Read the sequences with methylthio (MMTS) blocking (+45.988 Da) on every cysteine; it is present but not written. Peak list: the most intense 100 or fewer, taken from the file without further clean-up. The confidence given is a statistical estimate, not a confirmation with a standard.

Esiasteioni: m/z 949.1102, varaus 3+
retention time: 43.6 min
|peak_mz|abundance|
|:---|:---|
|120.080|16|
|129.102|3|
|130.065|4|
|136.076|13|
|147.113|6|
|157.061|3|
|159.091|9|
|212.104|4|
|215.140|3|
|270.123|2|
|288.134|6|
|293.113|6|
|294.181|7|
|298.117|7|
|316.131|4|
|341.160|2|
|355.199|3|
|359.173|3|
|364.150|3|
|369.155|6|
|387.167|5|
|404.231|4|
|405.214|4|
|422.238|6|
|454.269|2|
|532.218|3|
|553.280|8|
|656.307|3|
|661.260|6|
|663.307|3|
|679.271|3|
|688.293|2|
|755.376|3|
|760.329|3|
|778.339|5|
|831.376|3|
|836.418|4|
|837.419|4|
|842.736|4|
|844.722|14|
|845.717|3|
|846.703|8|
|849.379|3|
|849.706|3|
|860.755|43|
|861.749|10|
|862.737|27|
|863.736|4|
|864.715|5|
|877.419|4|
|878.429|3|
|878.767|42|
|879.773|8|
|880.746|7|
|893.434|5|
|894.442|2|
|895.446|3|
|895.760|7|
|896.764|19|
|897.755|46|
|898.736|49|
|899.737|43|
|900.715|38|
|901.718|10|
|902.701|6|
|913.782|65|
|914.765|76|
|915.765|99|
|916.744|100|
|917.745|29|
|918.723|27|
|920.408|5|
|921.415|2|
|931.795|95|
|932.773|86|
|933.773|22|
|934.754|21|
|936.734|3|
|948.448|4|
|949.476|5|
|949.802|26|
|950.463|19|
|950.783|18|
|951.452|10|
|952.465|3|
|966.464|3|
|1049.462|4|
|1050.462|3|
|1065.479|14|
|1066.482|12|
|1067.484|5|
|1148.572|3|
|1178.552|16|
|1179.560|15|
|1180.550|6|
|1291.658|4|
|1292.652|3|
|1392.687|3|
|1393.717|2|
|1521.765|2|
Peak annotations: 147.11 (y1), 294.18 (y2), 422.24 (y3), 553.28 (y4), 836.42 (y6), 893.43 (y7), 1065.48 (y9), 1178.55 (y10), 1291.66 (y11), 1392.69 (y12), 1148.57 (y21^2), 316.13 (b2), 387.17 (b3), 679.27 (b5), 778.34 (b6), 849.38 (b7), 920.41 (b8), 1049.46 (b9), 129.10 (y1-H2O), 404.23 (y3-H2O), 405.21 (y3-NH3), 298.12 (b2-H2O), 369.16 (b3-H2O), 532.22 (b4-H2O), 661.26 (b5-H2O), 760.33 (b6-H2O), 831.38 (b7-H2O), 288.13 (a2), 359.17 (a3), 120.08 (imm F), 136.08 (imm Y), 159.09 (imm W), 837.42 (y6 M+1), 894.44 (y7 M+1), 921.42 (b8 M+1), 1050.46 (b9 M+1), 1066.48 (y9 M+1), 1067.48 (y9 M+2), 1179.56 (y10 M+1), 1292.65 (y11 M+1)
Rank 1: EWAYEVAAEEFGATLLDGGPWMQFK
Confidence in the match: 0.99
PTMs: none; Elemental formula: C133H185N29O39S; Theoretical neutral mass: 2844.3105 Da; Error: -0.6 ppm; Explained intensity: 17%; Cleavages seen: 18 of 24; Measured neutral mass: 2844.309 Da

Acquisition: For digestion, trypsin was used. The measurements used Orbitrap Exploris 480 as the mass spectrometer and HCD for fragmentation.